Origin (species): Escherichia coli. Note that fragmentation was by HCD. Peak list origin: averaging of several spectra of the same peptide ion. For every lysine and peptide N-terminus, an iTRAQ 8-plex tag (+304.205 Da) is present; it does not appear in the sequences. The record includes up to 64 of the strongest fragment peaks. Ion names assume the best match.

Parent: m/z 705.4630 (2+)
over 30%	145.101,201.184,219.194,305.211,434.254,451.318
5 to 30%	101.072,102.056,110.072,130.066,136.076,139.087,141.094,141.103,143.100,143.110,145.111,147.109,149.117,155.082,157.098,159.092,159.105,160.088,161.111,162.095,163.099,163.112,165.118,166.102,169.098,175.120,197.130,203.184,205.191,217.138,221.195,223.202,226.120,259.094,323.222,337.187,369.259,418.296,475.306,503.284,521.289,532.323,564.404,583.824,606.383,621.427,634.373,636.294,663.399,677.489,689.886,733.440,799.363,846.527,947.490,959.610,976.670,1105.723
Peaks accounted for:
451.318 → y1
564.404 → y2
677.489 → y3
976.670 → y6
434.254 → b1
521.289 → b2
634.373 → b3
733.440 → b4
846.527 → b5
959.610 → b6
606.383 → a3
102.056 → immonium E
305.211 → intact tag
Match: ESLVLLK [99%]
Modified residues: only the fixed ones | Chemical formula: C51[13C]14H116N14[15N]2O17 | Explained intensity: 23%